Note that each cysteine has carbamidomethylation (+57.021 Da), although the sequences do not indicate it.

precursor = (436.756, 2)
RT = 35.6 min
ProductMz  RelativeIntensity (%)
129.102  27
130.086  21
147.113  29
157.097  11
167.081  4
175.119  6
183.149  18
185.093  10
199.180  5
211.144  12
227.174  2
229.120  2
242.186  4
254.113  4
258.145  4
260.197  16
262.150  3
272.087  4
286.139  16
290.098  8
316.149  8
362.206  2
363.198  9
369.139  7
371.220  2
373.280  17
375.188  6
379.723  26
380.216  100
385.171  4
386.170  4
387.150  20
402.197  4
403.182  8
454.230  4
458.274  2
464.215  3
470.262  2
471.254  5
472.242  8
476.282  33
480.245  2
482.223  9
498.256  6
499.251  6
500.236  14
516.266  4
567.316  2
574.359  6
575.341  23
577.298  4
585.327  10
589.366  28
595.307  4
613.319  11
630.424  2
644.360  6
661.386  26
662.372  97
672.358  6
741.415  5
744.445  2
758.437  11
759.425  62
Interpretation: LPSSN[+0.9840]LLK
Estimated confidence: fairly confident, 90%
Close rivals: none close
PTMs: deamidation on N5
Elemental formula: C39H69N9O13
Theoretical neutral mass: 871.5015 Da
Backbone bonds with an ion: 6 of 7
Source protein: Starch-binding domain-containing protein 1 (STBD1, O95210)
Protein's organism: Homo sapiens
Precursor neutral mass: 871.497 Da
Order not shown by the fragments: S4-N5
Peak identities:
y1	147.113
y2	260.197
y3	373.280
y5	575.341
y6	662.372
y7	759.425
y7^2	380.216
b2	211.144
b5	500.236
b6	613.319
y1-18	129.102
y1-17	130.086
y2-18	242.186
y6-18	644.360
y7-18	741.415
b5-18	482.223
b6-18	595.307
a2	183.149
a5	472.242
a6	585.327
int(PS-28)	157.097
int(PS-18)	167.081
int(PS)	185.093
int(LL-28)	199.180
int(LL)	227.174
int(N[+0.9840]L)	229.120
int(SSN[+0.9840]-18)	272.087
int(SSN[+0.9840])	290.098
int(SN[+0.9840]L)	316.149
int(PSSN[+0.9840])	387.150
int(SSN[+0.9840]L)	403.182

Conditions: The specimen is from Homo sapiens. Peptides were generated by digestion with trypsin. Fragmentation by HCD.